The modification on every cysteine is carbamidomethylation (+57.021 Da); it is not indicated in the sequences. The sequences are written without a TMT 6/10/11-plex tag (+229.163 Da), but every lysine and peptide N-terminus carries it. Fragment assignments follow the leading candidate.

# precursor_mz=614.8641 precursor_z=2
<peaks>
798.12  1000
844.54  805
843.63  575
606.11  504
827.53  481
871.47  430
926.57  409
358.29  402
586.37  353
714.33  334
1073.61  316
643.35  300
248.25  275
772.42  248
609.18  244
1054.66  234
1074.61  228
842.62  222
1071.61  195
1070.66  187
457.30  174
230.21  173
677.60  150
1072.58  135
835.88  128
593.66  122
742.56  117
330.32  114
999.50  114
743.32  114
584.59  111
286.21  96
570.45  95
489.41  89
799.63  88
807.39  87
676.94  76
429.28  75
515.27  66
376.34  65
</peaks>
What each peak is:
515.27	y4
643.35	y5 +Q
772.42	y6 +E
871.47	y7 +V
358.29	b1 +Q
457.30	b2 +V
586.37	b3 +E
714.33	b4 +Q
827.53	b5 +L
926.57	b6 +V
1054.66	b7 +Q
286.21	y2-NH3
330.32	a1
429.28	a2
606.11	parent-H2O++
Suggested sequence: QVEQLVQR
Confidence: confident, 99%
Formula: C50[13C]4H94N15[15N]O16 | Precursor error: -0.1 ppm | Explained intensity: 43% | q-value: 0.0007 | Observed mass: 1227.714 Da | Order not shown by the fragments: none

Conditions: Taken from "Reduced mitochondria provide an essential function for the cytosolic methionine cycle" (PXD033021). Organism(s): Paratrimastix pyriformis. Conditions of this sample: material: cells; tmt channels: differential centrifugation subcellular fractions (LOPIT). The digestion used trypsin. Acquired on Orbitrap Fusion with CID. Fragment masses are of low resolution, good to about 0.5 m/z.